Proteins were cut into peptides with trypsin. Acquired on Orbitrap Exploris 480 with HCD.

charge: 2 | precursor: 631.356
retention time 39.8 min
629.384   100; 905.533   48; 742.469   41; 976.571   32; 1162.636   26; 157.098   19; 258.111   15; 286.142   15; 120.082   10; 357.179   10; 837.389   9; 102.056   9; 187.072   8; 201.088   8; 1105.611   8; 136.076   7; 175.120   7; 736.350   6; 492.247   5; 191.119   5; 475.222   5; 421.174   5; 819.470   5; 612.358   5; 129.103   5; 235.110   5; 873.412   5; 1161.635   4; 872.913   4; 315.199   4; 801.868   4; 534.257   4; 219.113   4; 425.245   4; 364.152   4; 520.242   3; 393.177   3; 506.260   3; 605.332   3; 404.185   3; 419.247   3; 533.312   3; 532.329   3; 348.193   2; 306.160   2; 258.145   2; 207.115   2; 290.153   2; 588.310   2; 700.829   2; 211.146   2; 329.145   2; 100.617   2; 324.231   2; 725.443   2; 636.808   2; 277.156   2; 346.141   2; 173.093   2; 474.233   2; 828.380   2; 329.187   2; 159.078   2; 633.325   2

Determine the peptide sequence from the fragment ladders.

Precursor record: m/z 631.356 | charge 2+ | neutral mass 1260.697 Da.

y ions read from the C-terminal end; the starting point is water plus a proton (19.018):
y1 175.120: +156.102 = R
y2 306.160: +131.040 = M
y3 419.247: +113.087 = L/I
y4 532.329: +113.082 = L/I
y5 629.384: +97.055 = P
y6 742.469: +113.085 = L/I
y7 905.533: +163.064 = Y
y8 976.571: +71.038 = A
y9 1105.611: +129.040 = E
y10 1162.636: +57.025 = G
Gap from the last y ion to MH+: 99.07 = V

b series (read from the N-terminus; start 1.007, a proton):
b? 157.098: +156.091 = possibly R, or G + V (order not shown)
b? 286.142: +129.044 = E
b? 357.179: +71.037 = A
b? 520.242: +163.063 = Y
b? 633.325: +113.083 = L/I

Assigned peptide VGEAYLPLLMR, theoretical mass 1260.690 Da. The steps do not tell L from I, so the letters chosen there are not shown by the ladders.

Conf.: very high, 99%
Marked peaks: 175.120 y(1), 306.160 y(2), 419.247 y(3), 532.329 y(4), 629.384 y(5), 315.199 y(5)²⁺, 742.469 y(6), 905.533 y(7), 976.571 y(8), 1105.611 y(9), 1162.636 y(10), 157.098 b(2), 286.142 b(3), 357.179 b(4), 520.242 b(5), 633.325 b(6), 612.358 y(5)-NH3, 725.443 y(6)-NH3, 129.103 a(2), 258.145 a(3), 492.247 a(5), 605.332 a(6), 159.078 internal-GE-CO, 173.093 internal-EA-CO, 187.072 internal-GE, 201.088 internal-EA, 207.115 internal-AY-CO, 211.146 internal-LP, 235.110 internal-AY, 258.111 internal-GEA, 277.156 internal-YL, 324.231 internal-LPL, 346.141 internal-EAY-H2O, 348.193 internal-AYL, 364.152 internal-EAY, 421.174 internal-GEAY, 102.056 Imm-E, 136.076 Imm-Y